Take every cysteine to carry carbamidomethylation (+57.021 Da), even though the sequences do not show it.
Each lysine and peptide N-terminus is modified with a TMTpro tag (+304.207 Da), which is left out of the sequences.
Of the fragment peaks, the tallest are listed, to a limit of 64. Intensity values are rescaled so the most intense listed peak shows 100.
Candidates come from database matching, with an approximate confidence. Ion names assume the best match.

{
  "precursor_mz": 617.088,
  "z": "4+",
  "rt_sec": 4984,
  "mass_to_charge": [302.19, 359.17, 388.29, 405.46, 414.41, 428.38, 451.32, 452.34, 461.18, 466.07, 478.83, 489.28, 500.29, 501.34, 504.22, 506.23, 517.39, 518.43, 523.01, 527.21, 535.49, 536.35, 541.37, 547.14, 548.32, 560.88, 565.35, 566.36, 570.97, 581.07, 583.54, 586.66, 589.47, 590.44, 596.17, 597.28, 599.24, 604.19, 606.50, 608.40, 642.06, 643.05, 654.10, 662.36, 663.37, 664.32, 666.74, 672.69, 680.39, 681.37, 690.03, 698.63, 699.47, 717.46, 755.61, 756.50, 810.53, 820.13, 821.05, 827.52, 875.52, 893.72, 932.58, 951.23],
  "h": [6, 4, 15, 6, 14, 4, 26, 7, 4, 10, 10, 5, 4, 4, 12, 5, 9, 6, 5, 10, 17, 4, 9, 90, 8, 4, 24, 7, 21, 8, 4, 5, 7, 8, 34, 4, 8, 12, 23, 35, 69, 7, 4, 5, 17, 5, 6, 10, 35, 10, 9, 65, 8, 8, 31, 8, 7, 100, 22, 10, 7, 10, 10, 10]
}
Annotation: 414.41 -> b6++ or y4++ | 451.32 -> y1 | 452.34 -> y1 iso1 | 478.83 -> b7++ or y5++ | 535.49 -> b8++ | 565.35 -> y2 | 566.36 -> y2 iso1 | 570.97 -> b9++ | 606.50 -> b10++ | 642.06 -> b11++ | 662.36 -> y3-H2O | 663.37 -> y9++ or y3-NH3 | 680.39 -> y3 | 681.37 -> y3 iso1 | 698.63 -> b12++ | 755.61 -> y11++ or b13++ | 820.13 -> y12++ or b14++ | 827.52 -> b6 or y4 | 893.72 -> b15++ | 951.23 -> b16++
Match: GHTGIGELAAALNEFDNK (confident)
Modified residues: only the fixed ones; Theoretical neutral mass: 2464.3207 Da; Bond coverage: 8 of 17; Protein: Catenin alpha-2 (CTNNA2, P26232); Organism: Homo sapiens; Stretches of unproven order: G1-L8, N13-F15

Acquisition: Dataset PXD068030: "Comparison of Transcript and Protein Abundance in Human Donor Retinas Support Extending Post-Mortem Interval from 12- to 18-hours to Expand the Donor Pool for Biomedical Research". Organism: Homo sapiens. Sample details: material: retina (macular punch inferior to fovea); mixed in multiplex: post-mortem interval 12 h and 18 h, 7 donors; fraction: high pH fraction 29% acetonitrile. Enzymatic digestion was performed using trypsin. Acquisition: CID on Orbitrap Eclipse. MS2 resolution: low (0.5 m/z tolerance).